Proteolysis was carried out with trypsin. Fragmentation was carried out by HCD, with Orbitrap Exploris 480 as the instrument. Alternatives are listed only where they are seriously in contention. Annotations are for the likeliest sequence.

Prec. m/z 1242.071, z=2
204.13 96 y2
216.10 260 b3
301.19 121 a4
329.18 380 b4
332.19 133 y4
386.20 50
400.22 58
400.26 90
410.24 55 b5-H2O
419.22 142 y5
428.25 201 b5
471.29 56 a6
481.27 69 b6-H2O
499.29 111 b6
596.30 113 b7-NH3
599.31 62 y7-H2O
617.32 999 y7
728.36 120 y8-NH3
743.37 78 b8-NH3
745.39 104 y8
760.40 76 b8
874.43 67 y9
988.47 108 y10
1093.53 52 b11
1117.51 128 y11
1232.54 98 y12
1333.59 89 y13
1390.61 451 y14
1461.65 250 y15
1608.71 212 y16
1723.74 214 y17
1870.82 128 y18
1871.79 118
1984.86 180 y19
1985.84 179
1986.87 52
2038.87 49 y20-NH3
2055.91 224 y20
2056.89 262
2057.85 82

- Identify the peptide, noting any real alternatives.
  #1 SGALVANFDFAGTDENEQPTSGAGK [99%]

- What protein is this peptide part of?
  DUF2125 domain-containing protein (Pden_2686, A1B5H9), residues 246 to 270.

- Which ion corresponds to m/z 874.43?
  m/z 874.43 = y9; the last 9 residues (EQPTSGAGK), charge 1+.

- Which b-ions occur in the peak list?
  b3, b4, b5, b6, b8 and b11.

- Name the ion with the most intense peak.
  The peak at m/z 617.32 is the ion y7, which here means the last 7 residues (PTSGAGK), charge 1+.